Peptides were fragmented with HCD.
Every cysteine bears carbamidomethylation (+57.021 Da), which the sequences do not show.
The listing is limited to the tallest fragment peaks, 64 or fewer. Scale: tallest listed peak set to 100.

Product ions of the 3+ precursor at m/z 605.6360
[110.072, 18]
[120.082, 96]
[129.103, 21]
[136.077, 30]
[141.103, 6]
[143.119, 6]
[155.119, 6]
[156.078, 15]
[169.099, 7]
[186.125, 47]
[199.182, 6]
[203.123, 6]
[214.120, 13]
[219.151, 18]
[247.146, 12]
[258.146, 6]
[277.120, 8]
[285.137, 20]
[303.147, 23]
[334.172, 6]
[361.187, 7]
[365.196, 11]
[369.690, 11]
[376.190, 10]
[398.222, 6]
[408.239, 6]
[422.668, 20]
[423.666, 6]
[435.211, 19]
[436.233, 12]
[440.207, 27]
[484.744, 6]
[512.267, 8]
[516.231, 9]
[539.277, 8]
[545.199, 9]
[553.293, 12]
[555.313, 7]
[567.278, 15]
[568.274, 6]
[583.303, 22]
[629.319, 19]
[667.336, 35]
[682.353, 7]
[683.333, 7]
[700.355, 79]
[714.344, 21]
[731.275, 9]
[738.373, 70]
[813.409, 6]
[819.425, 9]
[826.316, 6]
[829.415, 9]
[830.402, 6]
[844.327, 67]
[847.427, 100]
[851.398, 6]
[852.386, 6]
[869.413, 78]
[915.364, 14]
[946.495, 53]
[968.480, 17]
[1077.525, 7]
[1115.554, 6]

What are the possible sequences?
1. KEEELAFVMANLHFH (confidence 0.99)

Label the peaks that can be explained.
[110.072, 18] imm(H)
[120.082, 96] imm(F)
[129.103, 21] ?
[136.077, 30] ?
[141.103, 6] ?
[143.119, 6] ?
[155.119, 6] ?
[156.078, 15] y1
[169.099, 7] ?
[186.125, 47] ?
[199.182, 6] ?
[203.123, 6] ?
[214.120, 13] ?
[219.151, 18] internal FV-CO
[247.146, 12] internal FV
[258.146, 6] b2
[277.120, 8] ?
[285.137, 20] y2-H2O
[303.147, 23] y2
[334.172, 6] y5^2
[361.187, 7] ?
[365.196, 11] internal NLH
[369.690, 11] y6^2
[376.190, 10] ?
[398.222, 6] internal LHF
[408.239, 6] ?
[422.668, 20] ?
[423.666, 6] ?
[435.211, 19] y7^2
[436.233, 12] internal ANLH
[440.207, 27] y3
[484.744, 6] y8^2
[512.267, 8] internal NLHF
[516.231, 9] b4
[539.277, 8] b9^2
[545.199, 9] ?
[553.293, 12] y4
[555.313, 7] ?
[567.278, 15] ?
[568.274, 6] ?
[583.303, 22] ?
[629.319, 19] b5
[667.336, 35] y5
[682.353, 7] ?
[683.333, 7] b6-NH3
[700.355, 79] b6
[714.344, 21] ?
[731.275, 9] ?
[738.373, 70] y6
[813.409, 6] ?
[819.425, 9] a7
[826.316, 6] ?
[829.415, 9] b7-H2O
[830.402, 6] b7-NH3
[844.327, 67] ?
[847.427, 100] b7
[851.398, 6] ?
[852.386, 6] y7-NH3
[869.413, 78] y7
[915.364, 14] ?
[946.495, 53] b8
[968.480, 17] y8
[1077.525, 7] ?
[1115.554, 6] y9

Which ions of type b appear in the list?
b2, b4, b5, b6, b7, b8 and b9.

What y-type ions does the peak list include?
y1, y2, y3, y4, y5, y6, y7, y8 and y9.

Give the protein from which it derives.
F-box only protein 15 (FBXO15, Q8NCQ5), residues 305 to 319.